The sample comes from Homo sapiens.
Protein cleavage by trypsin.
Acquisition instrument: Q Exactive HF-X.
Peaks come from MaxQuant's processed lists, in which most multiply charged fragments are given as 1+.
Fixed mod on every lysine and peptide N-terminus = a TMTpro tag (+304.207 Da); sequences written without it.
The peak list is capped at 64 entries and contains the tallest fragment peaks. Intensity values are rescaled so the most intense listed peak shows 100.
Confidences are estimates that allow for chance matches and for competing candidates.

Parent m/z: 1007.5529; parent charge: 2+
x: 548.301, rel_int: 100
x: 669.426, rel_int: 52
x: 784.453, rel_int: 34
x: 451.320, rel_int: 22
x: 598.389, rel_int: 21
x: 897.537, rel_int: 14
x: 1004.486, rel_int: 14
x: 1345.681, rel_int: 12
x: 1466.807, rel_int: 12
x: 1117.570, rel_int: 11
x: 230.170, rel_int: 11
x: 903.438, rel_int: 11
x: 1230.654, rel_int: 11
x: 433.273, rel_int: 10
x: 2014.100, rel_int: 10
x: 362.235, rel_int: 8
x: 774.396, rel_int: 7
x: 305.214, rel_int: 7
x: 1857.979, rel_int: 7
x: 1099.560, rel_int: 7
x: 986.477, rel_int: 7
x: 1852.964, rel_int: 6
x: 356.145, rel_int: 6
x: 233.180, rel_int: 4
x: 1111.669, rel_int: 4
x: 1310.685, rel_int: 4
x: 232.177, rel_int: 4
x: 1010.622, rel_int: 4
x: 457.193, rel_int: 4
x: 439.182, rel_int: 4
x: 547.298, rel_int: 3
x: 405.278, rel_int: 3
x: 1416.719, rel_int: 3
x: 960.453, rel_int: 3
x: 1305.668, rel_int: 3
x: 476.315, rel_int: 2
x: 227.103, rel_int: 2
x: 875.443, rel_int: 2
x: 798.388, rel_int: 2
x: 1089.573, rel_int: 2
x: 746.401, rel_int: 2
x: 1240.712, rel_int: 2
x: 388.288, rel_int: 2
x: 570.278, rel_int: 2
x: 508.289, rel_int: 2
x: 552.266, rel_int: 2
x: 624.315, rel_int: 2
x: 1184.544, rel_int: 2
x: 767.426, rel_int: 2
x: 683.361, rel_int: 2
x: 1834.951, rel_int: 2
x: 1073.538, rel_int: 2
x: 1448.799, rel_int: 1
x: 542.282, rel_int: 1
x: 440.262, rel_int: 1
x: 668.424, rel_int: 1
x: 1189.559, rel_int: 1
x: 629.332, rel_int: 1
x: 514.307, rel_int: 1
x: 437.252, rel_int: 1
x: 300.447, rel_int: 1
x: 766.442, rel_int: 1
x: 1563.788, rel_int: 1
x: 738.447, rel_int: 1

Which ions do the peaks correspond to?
[(227.103, "int. PE"), (305.214, "intact tag"), (356.145, "int. PEE"), (362.235, "b1"), (405.278, "a2"), (433.273, "b2"), (451.320, "y1"), (457.193, "int. PEET"), (548.301, "b3"), (570.278, "int. PEETI"), (598.389, "y2"), (669.426, "y3"), (683.361, "int. PEETIL"), (746.401, "a5"), (766.442, "y4-H2O"), (767.426, "y4-NH3"), (774.396, "b5"), (784.453, "y4"), (875.443, "a6"), (897.537, "y5"), (903.438, "b6"), (986.477, "b7-H2O"), (1004.486, "b7"), (1010.622, "y6"), (1089.573, "a8"), (1099.560, "b8-H2O"), (1111.669, "y7"), (1117.570, "b8"), (1230.654, "b9"), (1240.712, "y8"), (1345.681, "b10"), (1416.719, "b11"), (1448.799, "y10-H2O"), (1466.807, "y10"), (1563.788, "b12"), (2014.100, "precursor")]

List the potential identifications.
GADPEETILN[Deamidated]AFK 99%

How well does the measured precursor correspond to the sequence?
The theoretical value, m/z 1007.5531, yields a relative error of -0.2 ppm.